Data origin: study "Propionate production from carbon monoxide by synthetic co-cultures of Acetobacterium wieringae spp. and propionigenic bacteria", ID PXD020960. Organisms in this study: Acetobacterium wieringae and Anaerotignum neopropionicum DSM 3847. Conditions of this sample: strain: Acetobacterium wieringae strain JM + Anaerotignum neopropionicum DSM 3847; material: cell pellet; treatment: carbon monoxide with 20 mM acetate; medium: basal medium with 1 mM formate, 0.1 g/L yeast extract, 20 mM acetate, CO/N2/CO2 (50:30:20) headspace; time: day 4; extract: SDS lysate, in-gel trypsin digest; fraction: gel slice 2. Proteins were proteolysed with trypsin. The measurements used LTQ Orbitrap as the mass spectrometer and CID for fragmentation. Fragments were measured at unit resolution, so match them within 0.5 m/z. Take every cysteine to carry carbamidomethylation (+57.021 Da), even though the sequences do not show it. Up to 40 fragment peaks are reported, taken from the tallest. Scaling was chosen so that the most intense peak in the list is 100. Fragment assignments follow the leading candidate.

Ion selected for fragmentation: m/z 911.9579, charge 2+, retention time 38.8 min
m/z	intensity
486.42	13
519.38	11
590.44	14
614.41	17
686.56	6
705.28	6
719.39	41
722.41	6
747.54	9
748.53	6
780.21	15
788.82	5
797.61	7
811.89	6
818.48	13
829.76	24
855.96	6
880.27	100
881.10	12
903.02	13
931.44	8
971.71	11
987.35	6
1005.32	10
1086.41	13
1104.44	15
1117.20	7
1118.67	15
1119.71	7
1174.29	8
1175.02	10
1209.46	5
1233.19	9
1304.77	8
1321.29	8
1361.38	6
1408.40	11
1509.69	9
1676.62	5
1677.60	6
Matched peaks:
mz,ion
519.38,y5
590.44,y6
705.28,y13(2+)
719.39,y7
811.89,y15(2+)
818.48,y8
903.02,parent-H2O(2+)
931.44,y9
987.35,b9-H2O
1005.32,b9
1086.41,b10-H2O
1104.44,b10
1304.77,b12
1361.38,b13
1408.40,y13
1509.69,y14
1676.62,b16
1677.60,b16 iso1
Best match: AEITSFDQLVEAGSEVK
Probability: 0.99
Also possible: none in contention
Molecular formula: C79H127N19O30
Bond coverage: 10 of 16
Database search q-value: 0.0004
Protein's organism: Acetobacterium wieringae
Precursor neutral mass: 1821.901 Da
Residues whose order the peaks leave open: A1-E2, S5-Q8, S14-V16